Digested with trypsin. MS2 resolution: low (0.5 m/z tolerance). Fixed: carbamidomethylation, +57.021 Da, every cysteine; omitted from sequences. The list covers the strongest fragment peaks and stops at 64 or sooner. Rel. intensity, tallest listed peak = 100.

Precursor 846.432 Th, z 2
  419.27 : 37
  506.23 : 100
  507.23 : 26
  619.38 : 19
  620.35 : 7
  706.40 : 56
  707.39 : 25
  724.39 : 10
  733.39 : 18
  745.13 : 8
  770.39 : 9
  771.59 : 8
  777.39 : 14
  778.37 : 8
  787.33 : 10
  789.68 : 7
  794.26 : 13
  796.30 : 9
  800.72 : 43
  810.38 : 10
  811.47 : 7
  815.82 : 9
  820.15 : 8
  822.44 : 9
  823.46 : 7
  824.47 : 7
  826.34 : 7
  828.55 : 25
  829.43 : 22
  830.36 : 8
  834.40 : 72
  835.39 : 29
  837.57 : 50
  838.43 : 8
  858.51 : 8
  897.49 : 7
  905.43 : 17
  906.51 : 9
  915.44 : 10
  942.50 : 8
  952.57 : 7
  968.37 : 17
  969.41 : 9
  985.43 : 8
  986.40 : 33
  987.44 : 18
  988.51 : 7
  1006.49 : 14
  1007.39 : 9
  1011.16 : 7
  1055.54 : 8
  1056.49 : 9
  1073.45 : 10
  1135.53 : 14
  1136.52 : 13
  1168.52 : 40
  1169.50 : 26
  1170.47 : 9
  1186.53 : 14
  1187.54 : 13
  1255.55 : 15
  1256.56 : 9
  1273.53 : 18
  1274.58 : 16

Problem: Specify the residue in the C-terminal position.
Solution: Arginine (R)

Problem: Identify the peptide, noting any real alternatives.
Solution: LINSEETAGASISPFR (prob. 0.99)

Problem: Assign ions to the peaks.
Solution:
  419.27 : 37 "y(3)"
  506.23 : 100 "y(4)"
  507.23 : 26 "y(4) 13C"
  619.38 : 19 "y(5)"
  620.35 : 7 "y(5) 13C"
  706.40 : 56 "y(6)"
  707.39 : 25 "y(6) 13C"
  724.39 : 10 "?"
  733.39 : 18 "y(14)++"
  745.13 : 8 "?"
  770.39 : 9 "b(7)-NH3"
  771.59 : 8 "?"
  777.39 : 14 "y(7)"
  778.37 : 8 "y(7) 13C"
  787.33 : 10 "b(7)"
  789.68 : 7 "?"
  794.26 : 13 "?"
  796.30 : 9 "?"
  800.72 : 43 "?"
  810.38 : 10 "?"
  811.47 : 7 "?"
  815.82 : 9 "?"
  820.15 : 8 "?"
  822.44 : 9 "?"
  823.46 : 7 "?"
  824.47 : 7 "?"
  826.34 : 7 "?"
  828.55 : 25 "?"
  829.43 : 22 "?"
  830.36 : 8 "?"
  834.40 : 72 "y(8)"
  835.39 : 29 "y(8) 13C"
  837.57 : 50 "prec-H2O++"
  838.43 : 8 "?"
  858.51 : 8 "b(8)"
  897.49 : 7 "b(9)-H2O"
  905.43 : 17 "y(9)"
  906.51 : 9 "y(9) 13C"
  915.44 : 10 "b(9)"
  942.50 : 8 "?"
  952.57 : 7 "?"
  968.37 : 17 "b(10)-H2O"
  969.41 : 9 "?"
  985.43 : 8 "?"
  986.40 : 33 "b(10)"
  987.44 : 18 "b(10) 13C"
  988.51 : 7 "?"
  1006.49 : 14 "y(10)"
  1007.39 : 9 "y(10) 13C"
  1011.16 : 7 "?"
  1055.54 : 8 "b(11)-H2O"
  1056.49 : 9 "b(11)-NH3"
  1073.45 : 10 "b(11)"
  1135.53 : 14 "y(11)"
  1136.52 : 13 "?"
  1168.52 : 40 "b(12)-H2O"
  1169.50 : 26 "?"
  1170.47 : 9 "?"
  1186.53 : 14 "b(12)"
  1187.54 : 13 "?"
  1255.55 : 15 "b(13)-H2O"
  1256.56 : 9 "?"
  1273.53 : 18 "b(13)"
  1274.58 : 16 "b(13) 13C"

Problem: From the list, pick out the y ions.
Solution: y3, y4, y5, y6, y7, y8, y9, y10, y11 and y14.

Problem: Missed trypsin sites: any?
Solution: Missed sites: 0.

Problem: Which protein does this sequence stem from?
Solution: Kyphoscoliosis peptidase (CGI_10015149, K1Q9Z3), residues 714 to 729.

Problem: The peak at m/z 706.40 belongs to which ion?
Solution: m/z 706.40 is labelled y(6), which refers to the last 6 residues (SISPFR), charge 1+.